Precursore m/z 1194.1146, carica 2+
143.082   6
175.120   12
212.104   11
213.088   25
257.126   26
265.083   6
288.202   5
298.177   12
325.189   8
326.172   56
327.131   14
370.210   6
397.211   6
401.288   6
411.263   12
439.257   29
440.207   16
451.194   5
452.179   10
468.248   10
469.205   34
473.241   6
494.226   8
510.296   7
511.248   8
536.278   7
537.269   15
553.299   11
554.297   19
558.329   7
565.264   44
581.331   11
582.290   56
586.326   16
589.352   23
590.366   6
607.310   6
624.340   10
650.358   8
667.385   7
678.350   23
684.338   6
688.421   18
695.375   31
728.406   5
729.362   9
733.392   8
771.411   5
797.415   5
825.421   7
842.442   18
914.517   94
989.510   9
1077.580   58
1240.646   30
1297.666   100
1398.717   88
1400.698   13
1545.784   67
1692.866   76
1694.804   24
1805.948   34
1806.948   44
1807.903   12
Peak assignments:
ion	m/z
y1+ +R	175.120
y2+ +L	288.202
y3+ +L	401.288
y5+ +GM	589.352
y6+ +V	688.421
y8+ +PE	914.517
y9+ +Y	1077.580
y10+ +Y	1240.646
y11+ +G	1297.666
y12+ +T	1398.717
y13+ +F	1545.784
y14+ +F	1692.866
y15+ +I	1805.948
b2+ +AA	143.082
b3+ +N	257.126
b5+ +PD	469.205
b6+ +I	582.290
b7+ +I	695.375
b8+ +F	842.442
b9+ +F	989.510
b5-H2O+	451.194
b5-NH3+	452.179
b6-NH3+	565.264
b7-NH3+	678.350
b8-NH3+	825.421
a6+	554.297
a7+	667.385
int. NP	212.104
int. PD	213.088
int. PDI	326.172
int. NPD	327.131
int. PDII	439.257
int. PDIIF	586.326
int. PDIIFF	733.392
y15+ isotope	1806.948
Top hit: AANPDIIFFTGYYPEVGMLLR
P(correct): 99%
Molecular formula: C113H167N25O30S | Theoretical neutral mass: 2386.2031 Da | Mass error: +4.8 ppm | Matched intensity: 81% | From protein: Amino acid ABC transporter, periplasmic-binding protein (DVU_0712, Q72E67) | Order taken from the database: P4-D5, P14-E15, G17-M18

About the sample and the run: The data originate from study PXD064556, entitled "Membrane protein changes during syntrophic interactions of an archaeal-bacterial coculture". Species in the dataset: Nitratidesulfovibrio vulgaris str. Hildenborough and Methanococcus maripaludis S2. Experimental condition: material: whole cells; medium: CCMA medium, anaerobic, 37 °C; time: stationary phase. Protease: trypsin. For these measurements the instrument was Orbitrap Exploris 480 and fragmentation was done by HCD.